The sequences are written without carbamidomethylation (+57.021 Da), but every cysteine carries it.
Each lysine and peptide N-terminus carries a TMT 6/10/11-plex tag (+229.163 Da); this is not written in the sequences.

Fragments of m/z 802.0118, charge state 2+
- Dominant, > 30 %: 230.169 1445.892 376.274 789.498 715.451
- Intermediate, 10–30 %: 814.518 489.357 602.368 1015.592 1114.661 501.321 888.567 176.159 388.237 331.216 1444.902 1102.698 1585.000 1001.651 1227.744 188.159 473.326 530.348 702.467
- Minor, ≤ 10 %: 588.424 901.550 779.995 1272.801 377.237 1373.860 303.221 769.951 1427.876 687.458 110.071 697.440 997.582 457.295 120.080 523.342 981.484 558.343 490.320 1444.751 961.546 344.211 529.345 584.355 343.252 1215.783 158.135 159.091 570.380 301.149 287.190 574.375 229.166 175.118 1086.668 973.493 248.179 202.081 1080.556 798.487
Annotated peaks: 376.274 [y1 +K] | 489.357 [y2 +I] | 588.424 [y3 +V] | 702.467 [y4 +N] | 789.498 [y5 +S] | 888.567 [y6 +V] | 1001.651 [y7 +L] | 1102.698 [y8 +T] | 1215.783 [y9 +L] | 1272.801 [y10 +G] | 331.216 [b1 +T] | 388.237 [b2 +G] | 501.321 [b3 +L] | 602.368 [b4 +T] | 715.451 [b5 +L] | 814.518 [b6 +V] | 901.550 [b7 +S] | 1015.592 [b8 +N] | 1114.661 [b9 +V] | 1227.744 [b10 +I] | 584.355 [b4-H2O] | 697.440 [b5-H2O] | 997.582 [b8-H2O] | 303.221 [a1] | 473.326 [a3] | 574.375 [a4] | 687.458 [a5] | 1086.668 [a9] | 202.081 [internal SN] | 301.149 [internal VSN] | 230.169 [whole tag]
Possible peptides:
1. TGLTLVSNVIK [99%]
Monoisotopic mass: 1602.0122 Da; Precursor mass error: -2.0 ppm; Intensity explained: 69%; Cleavages seen: 10 of 10; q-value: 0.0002; Source protein: Glycerol-3-phosphate dehydrogenase [NAD(+)] (NEMVEDRAFT_v1g211642, A7SFV6); Species: Nematostella vectensis; Precursor neutral mass: 1602.009 Da

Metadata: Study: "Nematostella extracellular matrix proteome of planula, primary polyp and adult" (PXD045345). Sample species: Nematostella vectensis. The sample: material: decellularized mesoglea (extracellular matrix). Digest: trypsin. MS/MS acquired on Q Exactive.